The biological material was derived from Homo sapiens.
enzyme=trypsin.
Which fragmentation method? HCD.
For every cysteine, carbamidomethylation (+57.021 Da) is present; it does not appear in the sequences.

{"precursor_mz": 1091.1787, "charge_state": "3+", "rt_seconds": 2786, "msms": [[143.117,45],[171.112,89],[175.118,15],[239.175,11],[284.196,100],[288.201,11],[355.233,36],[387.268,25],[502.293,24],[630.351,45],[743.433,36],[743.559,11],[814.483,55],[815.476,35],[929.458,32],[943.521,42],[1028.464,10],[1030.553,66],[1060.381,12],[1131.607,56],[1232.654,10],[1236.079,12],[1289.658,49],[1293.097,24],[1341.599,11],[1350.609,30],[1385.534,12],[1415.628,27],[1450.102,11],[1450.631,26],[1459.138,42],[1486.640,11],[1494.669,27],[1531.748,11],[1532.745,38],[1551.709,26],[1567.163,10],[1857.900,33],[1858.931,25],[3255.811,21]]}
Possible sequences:
- AVLASMDNENMHTPDIGGQ(deam)GTTSEAIQDVIR, probability 99%
Elemental formula: C134H219N39O52S2 | Explained intensity: 77% | Bond coverage: 18 of 30 | From protein: Isocitrate dehydrogenase [NAD] subunit gamma, mitochondrial (IDH3G, P51553)
Annotation: 143.117: a2, 171.112: b2, 175.118: y1, 284.196: b3, 288.201: y2, 355.233: b4, 387.268: y3, 502.293: y4, 630.351: y5, 743.433: y6, 814.483: y7, 929.458: y18++, 943.521: y8, 1030.553: y9, 1131.607: y10, 1232.654: y11, 1289.658: y12, 1341.599: y25-NH3++, 1415.628: y26++, 1450.631: y27-NH3++, 1459.138: y27++, 1494.669: y28++, 1532.745: y15, 1857.900: y18